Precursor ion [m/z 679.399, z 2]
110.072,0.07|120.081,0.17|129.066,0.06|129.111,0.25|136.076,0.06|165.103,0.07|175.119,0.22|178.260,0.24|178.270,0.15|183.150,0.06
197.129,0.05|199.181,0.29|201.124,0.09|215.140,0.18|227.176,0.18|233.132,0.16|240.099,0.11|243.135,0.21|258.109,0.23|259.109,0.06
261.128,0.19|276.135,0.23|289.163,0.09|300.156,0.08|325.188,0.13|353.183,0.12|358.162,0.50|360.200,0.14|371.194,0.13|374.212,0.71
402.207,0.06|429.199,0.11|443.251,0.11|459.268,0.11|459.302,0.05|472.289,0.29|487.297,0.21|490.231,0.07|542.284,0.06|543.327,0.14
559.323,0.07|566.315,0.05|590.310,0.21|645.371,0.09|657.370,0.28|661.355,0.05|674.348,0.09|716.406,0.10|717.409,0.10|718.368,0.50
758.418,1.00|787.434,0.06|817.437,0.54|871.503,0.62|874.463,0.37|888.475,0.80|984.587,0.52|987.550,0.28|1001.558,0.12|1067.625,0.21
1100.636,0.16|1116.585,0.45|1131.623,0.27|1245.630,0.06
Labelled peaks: y1 at 175.12, y4 at 472.29, y5 at 543.33, y6 at 657.37, y7 at 758.42, y8 at 871.50, y9 at 984.59, y10 at 1131.62, y10 2+ at 566.32, b2 at 227.18, b3 at 374.21, b4 at 487.30, y10-CH4SO at 1067.63, a2 at 199.18, a4 at 459.30
Peptide matches:
  LIM(ox)LLTNAPSIR	0.99
PTMs: oxidation on M3 | Molecular formula: C60H108N16O17S | Calculated mass: 1356.7799 Da | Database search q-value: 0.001 | Source protein: Lysine--tRNA ligase (lysS, Q2K424) | Position in protein: 474-485 | Organism: Rhizobium etli | Precursor neutral mass: 1356.783 Da

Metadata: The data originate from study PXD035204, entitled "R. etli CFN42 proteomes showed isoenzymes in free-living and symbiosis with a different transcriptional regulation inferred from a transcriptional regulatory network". Sample species: Rhizobium etli CFN 42. Experimental condition: strain: CFN42; material: free-living cells; setting: free-living culture; time: 6 h growth; medium: minimal medium with ammonium chloride and succinate. The protease here was trypsin. Spectra from LTQ, fragmentation method HCD.